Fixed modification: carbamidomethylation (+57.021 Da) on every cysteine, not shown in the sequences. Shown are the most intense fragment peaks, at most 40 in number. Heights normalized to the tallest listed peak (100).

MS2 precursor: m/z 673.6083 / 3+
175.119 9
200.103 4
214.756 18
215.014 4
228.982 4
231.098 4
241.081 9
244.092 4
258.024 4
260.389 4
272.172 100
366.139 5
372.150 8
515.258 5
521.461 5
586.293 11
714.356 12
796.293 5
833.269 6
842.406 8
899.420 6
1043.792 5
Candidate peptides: {"EEGGCGQDEGTGGAQAQDPR": 0.90}
Mods: only the fixed ones | Elemental formula: C76H119N27O36S | Precursor mass error: -0.1 ppm | Bond coverage: 8 of 19 | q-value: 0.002 | Organism: Mus musculus | Order not fixed by the main ion series: E1-D8, E9-T11, G13-A14, Q17-D18
Interpreted peaks: 175.119 -> y1; 272.172 -> y2; 515.258 -> y4; 586.293 -> y5; 714.356 -> y6; 842.406 -> y8; 899.420 -> y9; 833.269 -> b8; 241.081 -> b2-H2O; 231.098 -> a2; 200.103 -> int(AQ); 244.092 -> int(QD)

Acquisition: The study covers Bos taurus and Mus musculus. The sample: material: retina serial section; section number: 1. Digestion protease: trypsin. MS instrument: Q Exactive HF | fragmentation: HCD.